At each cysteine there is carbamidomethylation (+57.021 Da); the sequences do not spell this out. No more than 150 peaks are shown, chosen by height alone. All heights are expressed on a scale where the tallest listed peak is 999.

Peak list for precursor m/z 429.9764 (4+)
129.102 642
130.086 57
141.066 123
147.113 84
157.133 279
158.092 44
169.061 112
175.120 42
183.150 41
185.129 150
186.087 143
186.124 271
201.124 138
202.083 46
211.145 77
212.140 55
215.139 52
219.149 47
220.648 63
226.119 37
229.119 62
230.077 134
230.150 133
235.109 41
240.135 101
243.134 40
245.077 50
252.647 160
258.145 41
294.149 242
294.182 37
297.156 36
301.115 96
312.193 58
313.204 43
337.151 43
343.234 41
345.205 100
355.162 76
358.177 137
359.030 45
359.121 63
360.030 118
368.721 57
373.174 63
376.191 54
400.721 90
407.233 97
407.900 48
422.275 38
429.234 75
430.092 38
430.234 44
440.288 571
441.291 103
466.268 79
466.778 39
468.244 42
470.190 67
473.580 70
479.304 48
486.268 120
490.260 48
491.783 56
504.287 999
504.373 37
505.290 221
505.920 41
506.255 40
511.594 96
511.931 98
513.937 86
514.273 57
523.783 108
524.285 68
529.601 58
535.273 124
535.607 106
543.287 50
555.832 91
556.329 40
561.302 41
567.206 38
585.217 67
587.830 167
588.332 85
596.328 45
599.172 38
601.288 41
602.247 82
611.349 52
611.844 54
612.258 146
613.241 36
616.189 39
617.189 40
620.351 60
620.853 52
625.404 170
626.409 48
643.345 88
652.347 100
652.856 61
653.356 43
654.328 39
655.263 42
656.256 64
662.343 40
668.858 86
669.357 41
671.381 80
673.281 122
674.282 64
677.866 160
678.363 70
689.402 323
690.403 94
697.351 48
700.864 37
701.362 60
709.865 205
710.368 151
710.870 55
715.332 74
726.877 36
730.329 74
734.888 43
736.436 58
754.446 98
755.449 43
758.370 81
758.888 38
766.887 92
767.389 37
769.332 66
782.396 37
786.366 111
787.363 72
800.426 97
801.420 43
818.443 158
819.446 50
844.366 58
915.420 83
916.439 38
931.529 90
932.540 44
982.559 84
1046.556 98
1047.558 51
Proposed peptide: LANDEKDLEGKPLM(+15.99)K [confident, 99%]
Theoretical neutral mass: 1715.8764 Da
Backbone bonds with an ion: 13 of 14
Species: Caenorhabditis elegans
Observed mass: 1715.876 Da
Residues the ladder does not order: G10-K11
Ions assigned:
ion	m/z
y1	147.113
y2	294.149
y3	407.233
y4	504.287
y4 2+	252.647
y6	689.402
y6 2+	345.205
y7	818.443
y8	931.529
y8 2+	466.268
y9	1046.556
y9 2+	523.783
y10 2+	587.830
y11 2+	652.347
y12 2+	709.865
y12 3+	473.580
y13 2+	766.887
y13 3+	511.594
y14 3+	535.273
b2	185.129
b7	786.366
y1-H2O	129.102
y1-NH3	130.086
y2-CH4SO	230.150
y3-CH4SO	343.234
y4-CH4SO	440.288
y4-CH4SO 2+	220.648
y6-CH4SO	625.404
y6-CH4SO 2+	313.204
y7-CH4SO	754.446
y7-NH3	801.420
y7-H2O 2+	400.721
y9-CH4SO	982.559
y9-CH4SO 2+	491.783
y10-CH4SO 2+	555.832
y11-CH4SO 2+	620.351
y11-H2O 2+	643.345
y12-CH4SO 2+	677.866
y12-H2O 2+	700.864
y13-CH4SO 2+	734.888
y13-NH3 2+	758.370
b7-NH3	769.332
a2	157.133
int AN-CO	158.092
int PL-CO	183.150
int AN	186.087
int GK	186.124
int DL-CO	201.124
int ND-CO	202.083
int PL	211.145
int LE-CO	215.139
int DL	229.119
int ND	230.077
int EK-H2O	240.135
int LE	243.134
int DE	245.077
int EK	258.145
int AND	301.115
int DEK-H2O	355.162
int PLM(+15.99)	358.177
int NDE	359.121
int DEK	373.174
y4-CH4SO iso1	441.291
y4 iso1	505.290
y13 3+ iso1	511.931
y9 2+ iso1	524.285
y14 3+ iso1	535.607
y10-CH4SO 2+ iso1	556.329
y10 2+ iso1	588.332
y11-CH4SO 2+ iso1	620.853
y6-CH4SO iso1	626.409
y12-CH4SO 2+ iso1	678.363
y6 iso1	690.403
y12-H2O 2+ iso1	701.362
y12 2+ iso1	710.368
y12 2+ iso2	710.870
y7-CH4SO iso1	755.449
y13 2+ iso1	767.389
b7 iso1	787.363
y7 iso1	819.446
y8 iso1	932.540
y9 iso1	1047.558

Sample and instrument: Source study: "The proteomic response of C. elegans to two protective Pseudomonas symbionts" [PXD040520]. Organism(s): Caenorhabditis elegans. The sample: material: whole body; genotype: wild type; treatment: Escherichia coli OP50 (control); time: 12 h post L4 (young adult); medium: peptone-free medium plates. The peptides come from proteins digested with trypsin. The instrument in this experiment was Orbitrap Fusion Lumos; ions were fragmented by HCD.